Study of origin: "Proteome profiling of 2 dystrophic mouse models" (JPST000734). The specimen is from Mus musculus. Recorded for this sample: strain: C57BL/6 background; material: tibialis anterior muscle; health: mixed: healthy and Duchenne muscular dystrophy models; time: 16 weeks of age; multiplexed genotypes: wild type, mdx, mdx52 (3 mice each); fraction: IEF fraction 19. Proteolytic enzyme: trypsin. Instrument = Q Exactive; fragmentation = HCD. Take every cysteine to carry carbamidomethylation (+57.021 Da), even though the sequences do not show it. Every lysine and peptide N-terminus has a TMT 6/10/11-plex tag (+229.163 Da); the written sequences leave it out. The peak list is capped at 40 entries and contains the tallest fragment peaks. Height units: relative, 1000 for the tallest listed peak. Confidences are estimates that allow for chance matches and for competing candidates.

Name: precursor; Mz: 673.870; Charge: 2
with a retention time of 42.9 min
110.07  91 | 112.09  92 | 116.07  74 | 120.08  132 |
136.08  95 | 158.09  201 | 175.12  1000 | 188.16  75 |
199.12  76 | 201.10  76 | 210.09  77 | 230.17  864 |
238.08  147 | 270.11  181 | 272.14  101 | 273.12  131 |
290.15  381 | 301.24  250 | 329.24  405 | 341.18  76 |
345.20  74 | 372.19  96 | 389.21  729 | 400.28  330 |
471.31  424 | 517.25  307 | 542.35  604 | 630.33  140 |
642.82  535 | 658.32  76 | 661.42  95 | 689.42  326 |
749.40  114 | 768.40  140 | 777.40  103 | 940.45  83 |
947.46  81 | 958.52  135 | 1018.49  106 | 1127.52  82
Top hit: VAAAFPGDVDR (0.99)
Modified residues: only the fixed ones | Formula: C57[13C]4H96N15[15N]O18 | Theoretical neutral mass: 1345.7193 Da | Share of listed intensity explained: 74% | Bond coverage: 8 of 10 | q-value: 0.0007
What each peak is: 112.09 (immonium R-NH3), 120.08 (immonium F), 158.09 (y(1)-NH3), 175.12 (y(1)), 230.17 (tag ion), 270.11 (int PGD), 272.14 (y(2)-H2O), 273.12 (y(2)-NH3), 290.15 (y(2)), 301.24 (a(1)), 329.24 (b(1)), 372.19 (y(3)-NH3), 389.21 (y(3)), 400.28 (b(2)), 471.31 (b(3)), 542.35 (b(4)), 658.32 (y(6)), 661.42 (a(5)), 689.42 (b(5)), 947.46 (y(9)), 958.52 (b(8)), 1018.49 (y(10))